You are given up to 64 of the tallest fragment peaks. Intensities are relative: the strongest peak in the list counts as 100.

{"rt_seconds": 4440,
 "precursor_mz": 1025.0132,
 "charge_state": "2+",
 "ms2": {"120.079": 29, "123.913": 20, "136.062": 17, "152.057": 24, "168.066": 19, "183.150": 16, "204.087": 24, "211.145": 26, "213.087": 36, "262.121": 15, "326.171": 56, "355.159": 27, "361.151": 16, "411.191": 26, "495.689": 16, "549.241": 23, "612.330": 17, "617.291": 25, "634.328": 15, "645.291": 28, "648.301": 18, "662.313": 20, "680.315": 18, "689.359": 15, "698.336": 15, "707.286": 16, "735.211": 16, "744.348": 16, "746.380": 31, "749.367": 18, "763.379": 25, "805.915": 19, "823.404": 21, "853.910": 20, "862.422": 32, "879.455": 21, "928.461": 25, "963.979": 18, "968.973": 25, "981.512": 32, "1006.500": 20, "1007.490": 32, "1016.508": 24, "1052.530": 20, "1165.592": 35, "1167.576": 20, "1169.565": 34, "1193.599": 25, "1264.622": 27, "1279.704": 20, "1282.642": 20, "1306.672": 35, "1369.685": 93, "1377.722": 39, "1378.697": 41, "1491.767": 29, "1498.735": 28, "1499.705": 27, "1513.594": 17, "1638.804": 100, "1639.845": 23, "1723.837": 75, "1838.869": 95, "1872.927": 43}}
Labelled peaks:
y4 411.19
y11 1169.57
y12 +I 1282.64
y13 +S 1369.69
y14 +E 1498.74
y16 +PQ 1723.84
y16(2+) 862.42
y17 +D 1838.87
b2 +LP 211.15
b3 +D 326.17
b6 +PQE 680.32
b12 1306.67
b13 +A 1377.72
b13(2+) 689.36
b14 +N 1491.77
b14(2+) 746.38
b15 +F 1638.80
b17 +FS 1872.93
y12-18 1264.62
y16-17(2+) 853.91
b6-18 662.31
b17-17(2+) 928.46
b18-17(2+) 963.98
a2 183.15
precursor-17(2+) 1016.51
int. PD 213.09
int. PQE 355.16
imm(F) 120.08
Peptide: LPDPQESIQRAAANFFSAS
Probability correct: 99%
Modified residues: none | Formula: C90H137N25O30 | Explained intensity: 57% | Backbone bonds with an ion: 11 of 18 | From protein: Serotransferrin (TF, Q29443) | Order taken from the database: L1-P2, P4-Q5, Q9-A12, F16-S17, A18-S19

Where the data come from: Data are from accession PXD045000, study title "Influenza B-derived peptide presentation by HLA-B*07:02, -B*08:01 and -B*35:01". Derived from Homo sapiens. Conditions of this sample: strain: C1R.B*35:01; material: B-lymphoblastoid cells; genotype: transfected with HLA-B*35:01; treatment: uninfected; extract: HLA class I peptides immunopurified with W6/32 antibody; fraction: pool 7. These peptides were analyzed without prior protease digestion. The instrument used was Q Exactive.